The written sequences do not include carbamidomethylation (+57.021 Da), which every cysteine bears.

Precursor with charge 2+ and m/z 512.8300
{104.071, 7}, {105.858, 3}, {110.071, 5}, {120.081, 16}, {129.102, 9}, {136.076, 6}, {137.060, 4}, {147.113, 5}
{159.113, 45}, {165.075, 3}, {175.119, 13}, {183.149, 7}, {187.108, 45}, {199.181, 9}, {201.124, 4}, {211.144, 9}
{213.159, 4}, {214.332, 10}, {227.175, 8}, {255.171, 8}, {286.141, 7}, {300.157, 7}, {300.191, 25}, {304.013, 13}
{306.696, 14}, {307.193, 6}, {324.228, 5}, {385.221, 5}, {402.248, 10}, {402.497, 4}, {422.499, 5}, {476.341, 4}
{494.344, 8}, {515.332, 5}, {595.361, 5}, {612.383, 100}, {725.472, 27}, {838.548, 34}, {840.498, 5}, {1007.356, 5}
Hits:
  SVILPLLNR (99%)
Modifications: none | Molecular formula: C47H85N13O12 | Precursor error: +1.3 ppm | Share of listed intensity explained: 72% | Cleavages seen: 6 of 8 | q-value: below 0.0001 | From protein: Valine--tRNA ligase (valS, A0AAI8QG67) | Location: 250-258 | Species: Helicobacter cinaedi
Marked peaks: {"159.113": "a_2", "175.119": "y_1", "183.149": "int LP-CO", "187.108": "b_2", "199.181": "int IL-CO", "211.144": "int LP", "213.159": "int VI", "227.175": "int IL", "300.191": "b_3", "306.696": "y_5++", "324.228": "int ILP", "385.221": "y_3-NH3", "402.248": "y_3", "515.332": "y_4", "595.361": "y_5-NH3", "612.383": "y_5", "725.472": "y_6", "838.548": "y_7"}

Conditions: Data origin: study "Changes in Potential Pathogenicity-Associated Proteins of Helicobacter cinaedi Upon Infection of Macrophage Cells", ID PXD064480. The analysed material came from Helicobacter cinaedi CCUG 18818 = ATCC BAA-847. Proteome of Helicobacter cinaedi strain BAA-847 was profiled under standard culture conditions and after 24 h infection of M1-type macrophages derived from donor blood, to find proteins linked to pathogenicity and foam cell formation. Experimental condition: strain: ATCC BAA-847. The enzyme used for digestion was trypsin. Acquired on Q Exactive HF.